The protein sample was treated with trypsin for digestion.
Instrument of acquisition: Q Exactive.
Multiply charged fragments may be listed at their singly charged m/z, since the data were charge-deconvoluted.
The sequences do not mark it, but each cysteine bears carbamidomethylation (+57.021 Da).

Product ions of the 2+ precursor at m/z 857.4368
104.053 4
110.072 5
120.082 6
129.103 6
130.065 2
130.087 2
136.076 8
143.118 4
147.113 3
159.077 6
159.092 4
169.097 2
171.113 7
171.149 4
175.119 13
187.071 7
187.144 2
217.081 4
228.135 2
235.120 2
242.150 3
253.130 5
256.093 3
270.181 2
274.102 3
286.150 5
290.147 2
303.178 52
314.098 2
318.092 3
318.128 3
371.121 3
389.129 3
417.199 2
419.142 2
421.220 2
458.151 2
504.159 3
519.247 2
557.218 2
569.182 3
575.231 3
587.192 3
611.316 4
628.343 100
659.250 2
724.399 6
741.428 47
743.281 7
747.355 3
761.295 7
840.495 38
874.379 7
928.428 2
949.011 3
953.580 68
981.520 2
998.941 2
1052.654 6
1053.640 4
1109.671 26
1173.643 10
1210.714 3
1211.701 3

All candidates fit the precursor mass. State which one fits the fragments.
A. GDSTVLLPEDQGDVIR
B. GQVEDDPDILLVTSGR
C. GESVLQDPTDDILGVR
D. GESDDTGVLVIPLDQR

GESDDTGVLVIPLDQR, listed as D. Matching the b and y ions to the spectrum gives 1 for A, 1 for B, 3 for C and 15 for D.

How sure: confident
Interpreted peaks: a2 159.077 | y1 175.119 | b2 187.071 | int. ES 217.081 | b3-H2O 256.093 | int. GVL 270.181 | b3 274.102 | y2-NH3 286.150 | y2 303.178 | int. SDD 318.092 | b4-H2O 371.121 | b4 389.129 | int. SDDT 419.142 | b5 504.159 | b6-H2O 587.192 | y5-NH3 611.316 | y5 628.343 | y6-NH3 724.399 | y6 741.428 | b8-H2O 743.281 | b8 761.295 | y7 840.495 | b9 874.379 | y8 953.580 | y9 1052.654 | y10 1109.671 | y11 1210.714